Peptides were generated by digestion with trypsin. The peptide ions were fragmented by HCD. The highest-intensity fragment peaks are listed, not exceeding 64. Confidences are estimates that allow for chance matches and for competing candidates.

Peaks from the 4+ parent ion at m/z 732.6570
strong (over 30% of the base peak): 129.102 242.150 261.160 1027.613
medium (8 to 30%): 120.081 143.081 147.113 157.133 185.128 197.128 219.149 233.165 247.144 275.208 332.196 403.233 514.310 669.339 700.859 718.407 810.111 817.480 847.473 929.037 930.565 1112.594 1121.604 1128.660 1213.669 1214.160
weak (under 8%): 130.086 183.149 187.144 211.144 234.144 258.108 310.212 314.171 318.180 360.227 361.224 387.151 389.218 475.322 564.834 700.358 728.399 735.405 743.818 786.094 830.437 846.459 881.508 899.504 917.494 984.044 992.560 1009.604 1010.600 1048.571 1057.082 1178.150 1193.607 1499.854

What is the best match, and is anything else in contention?
#1 AAVFLALEEQEKVENKTPLVNESLKK (99%)

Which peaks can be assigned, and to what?
1027.613 → y9
129.102 → y1-H2O
242.150 → b3
261.160 → FL internal
514.310 → y9 2+
120.081 → immonium F
157.133 → LA-CO internal
233.165 → FL-CO internal
185.128 → LA internal
219.149 → VF-CO internal
332.196 → FLA internal
143.081 → b2
247.144 → VF internal
718.407 → y6
1128.660 → y10
1214.160 → y21 2+ 13C
1121.604 → y19 2+
817.480 → y7
147.113 → y1
275.208 → y2
1213.669 → y21 2+
930.565 → y8
1112.594 → y19-H2O 2+
1499.854 → y13
360.227 → VFL internal
1178.150 → y20 2+
1057.082 → y18 2+
564.834 → y10 2+
389.218 → b4
130.086 → y1-NH3
318.180 → AVF internal
183.149 → PL-CO internal
258.108 → EQ internal
361.224 → a4
211.144 → PL internal
475.322 → y4
1048.571 → y18-NH3 2+
314.171 → ALE internal
728.399 → p-NH3 4+
992.560 → y17 2+
387.151 → EEQ internal
310.212 → PLV internal
1010.600 → y9-NH3
984.044 → y17-NH3 2+
1009.604 → y9-H2O

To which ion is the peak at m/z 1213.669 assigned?
m/z 1213.669 is due to y21 2+, that is, the last 21 residues (ALEEQEKVENKTPLVNESLKK), charge 2+.